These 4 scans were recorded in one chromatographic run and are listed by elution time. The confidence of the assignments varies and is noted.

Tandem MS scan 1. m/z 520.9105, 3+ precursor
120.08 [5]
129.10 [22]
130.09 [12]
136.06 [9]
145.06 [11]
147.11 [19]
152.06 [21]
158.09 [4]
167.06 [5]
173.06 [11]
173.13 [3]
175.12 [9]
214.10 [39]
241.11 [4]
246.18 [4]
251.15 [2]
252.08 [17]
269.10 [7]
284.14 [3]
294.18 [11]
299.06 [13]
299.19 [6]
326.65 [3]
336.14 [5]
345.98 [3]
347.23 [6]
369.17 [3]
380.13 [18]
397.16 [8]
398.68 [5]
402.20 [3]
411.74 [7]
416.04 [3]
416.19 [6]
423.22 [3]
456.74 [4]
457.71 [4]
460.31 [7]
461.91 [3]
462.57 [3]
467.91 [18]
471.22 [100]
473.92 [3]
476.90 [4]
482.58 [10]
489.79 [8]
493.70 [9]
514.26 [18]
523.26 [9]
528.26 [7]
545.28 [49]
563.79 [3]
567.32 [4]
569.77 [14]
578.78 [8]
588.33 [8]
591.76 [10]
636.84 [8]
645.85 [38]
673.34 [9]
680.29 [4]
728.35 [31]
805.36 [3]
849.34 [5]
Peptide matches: no peptide assigned

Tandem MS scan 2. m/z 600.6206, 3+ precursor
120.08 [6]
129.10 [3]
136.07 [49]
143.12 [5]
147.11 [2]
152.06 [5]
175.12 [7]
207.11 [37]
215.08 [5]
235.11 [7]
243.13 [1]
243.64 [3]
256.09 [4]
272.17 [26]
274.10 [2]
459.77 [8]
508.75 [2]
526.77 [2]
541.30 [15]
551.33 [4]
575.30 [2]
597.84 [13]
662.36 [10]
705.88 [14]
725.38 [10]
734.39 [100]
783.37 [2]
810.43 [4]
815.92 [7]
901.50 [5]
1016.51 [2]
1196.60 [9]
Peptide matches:
1. AYGSELYGPGRPLS[+79.9663]PR 99%
Chemical formula: C77H119N22O26P
Residues the ladder does not order: A1-Y2, G3-Y7, G8-S14
Labelled peaks: Imm-Y at 136.07; y1 at 175.12; a2 at 207.11; b2 at 235.11; internal-EL at 243.13; internal-GSE-H2O at 256.09; y2 at 272.17; internal-GSE at 274.10; y9-H3PO4²⁺ at 459.77; y9²⁺ at 508.75; y10-H3PO4²⁺ at 541.30; y5-H3PO4 at 551.33; y11-H3PO4²⁺ at 597.84; y12-H3PO4²⁺ at 662.36; y13-H3PO4²⁺ at 705.88; y14-H3PO4²⁺ at 734.39; y14²⁺ at 783.37; y15-H3PO4²⁺ at 815.92; y9 at 1016.51

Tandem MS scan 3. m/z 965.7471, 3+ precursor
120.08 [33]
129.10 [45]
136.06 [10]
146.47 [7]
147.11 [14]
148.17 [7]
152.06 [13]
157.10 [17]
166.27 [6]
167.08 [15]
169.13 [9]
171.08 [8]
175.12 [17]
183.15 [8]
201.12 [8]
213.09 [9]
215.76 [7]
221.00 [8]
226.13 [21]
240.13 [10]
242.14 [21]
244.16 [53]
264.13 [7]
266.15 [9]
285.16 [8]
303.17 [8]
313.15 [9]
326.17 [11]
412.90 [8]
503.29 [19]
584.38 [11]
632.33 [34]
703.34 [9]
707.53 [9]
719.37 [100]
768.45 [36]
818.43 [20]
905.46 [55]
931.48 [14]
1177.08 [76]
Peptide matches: none found

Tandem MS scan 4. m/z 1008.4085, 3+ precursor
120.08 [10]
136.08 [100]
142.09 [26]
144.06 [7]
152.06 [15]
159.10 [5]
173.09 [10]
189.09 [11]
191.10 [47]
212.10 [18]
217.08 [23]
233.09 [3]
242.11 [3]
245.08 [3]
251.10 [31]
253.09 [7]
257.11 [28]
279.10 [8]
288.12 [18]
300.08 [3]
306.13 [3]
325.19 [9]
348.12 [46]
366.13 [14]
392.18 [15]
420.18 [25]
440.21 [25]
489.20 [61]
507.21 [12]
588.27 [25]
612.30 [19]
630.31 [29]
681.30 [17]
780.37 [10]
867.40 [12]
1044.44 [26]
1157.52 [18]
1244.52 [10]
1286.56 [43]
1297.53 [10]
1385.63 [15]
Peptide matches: unidentified

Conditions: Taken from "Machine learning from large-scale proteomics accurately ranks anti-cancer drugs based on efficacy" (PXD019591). In terms of species, the sample is from Homo sapiens. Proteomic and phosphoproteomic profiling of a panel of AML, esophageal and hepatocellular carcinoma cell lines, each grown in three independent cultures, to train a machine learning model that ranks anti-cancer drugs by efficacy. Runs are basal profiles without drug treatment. Experimental condition: material: cancer cell line. Digestion was done with trypsin. The instrument in this experiment was Q Exactive Plus.